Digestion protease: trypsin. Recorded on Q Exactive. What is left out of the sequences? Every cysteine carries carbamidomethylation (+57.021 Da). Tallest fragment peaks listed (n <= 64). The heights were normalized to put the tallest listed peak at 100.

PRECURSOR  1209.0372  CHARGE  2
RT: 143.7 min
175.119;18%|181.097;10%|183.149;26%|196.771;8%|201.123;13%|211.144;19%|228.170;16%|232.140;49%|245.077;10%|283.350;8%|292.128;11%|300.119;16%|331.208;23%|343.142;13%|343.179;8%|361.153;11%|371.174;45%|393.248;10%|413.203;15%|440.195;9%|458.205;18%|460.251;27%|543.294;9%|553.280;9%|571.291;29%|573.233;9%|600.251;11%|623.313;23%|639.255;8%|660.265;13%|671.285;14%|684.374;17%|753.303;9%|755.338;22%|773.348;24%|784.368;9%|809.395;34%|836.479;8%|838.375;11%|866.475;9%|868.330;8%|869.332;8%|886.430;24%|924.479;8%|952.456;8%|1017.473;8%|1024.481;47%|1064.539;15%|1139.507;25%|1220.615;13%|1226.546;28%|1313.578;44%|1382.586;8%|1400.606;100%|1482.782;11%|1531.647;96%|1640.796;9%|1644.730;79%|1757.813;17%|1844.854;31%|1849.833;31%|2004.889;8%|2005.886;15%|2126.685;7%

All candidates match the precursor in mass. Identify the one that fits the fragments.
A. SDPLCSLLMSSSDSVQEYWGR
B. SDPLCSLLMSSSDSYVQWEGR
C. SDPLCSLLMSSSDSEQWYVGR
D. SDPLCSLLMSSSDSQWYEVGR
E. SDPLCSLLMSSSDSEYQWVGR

D, peptide SDPLCSLLMSSSDSQWYEVGR. Matched b and y ions per candidate: 20 for A, 19 for B, 20 for C, 23 for D and 20 for E.

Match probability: 99%
What each peak is:
y1 175.12
PL-CO internal 183.15
SL internal 201.12
PL internal 211.14
y2 232.14
b3 300.12
y3 331.21
LCS-H2O internal 343.14
LCS internal 361.15
PLC internal 371.17
b4 413.20
PLCS internal 458.21
y4 460.25
PLCSL internal 571.29
b5 573.23
y5 623.31
b6 660.27
PLCSLL internal 684.37
b7-H2O 755.34
b7 773.35
y6 809.40
b8 886.43
b9 1017.47
y8 1024.48
y9 1139.51
y10 1226.55
y11 1313.58
y12-H2O 1382.59
y12 1400.61
y13 1531.65
y14 1644.73
y15 1757.81
y16 1844.85
y17 2004.89
y17+i 2005.89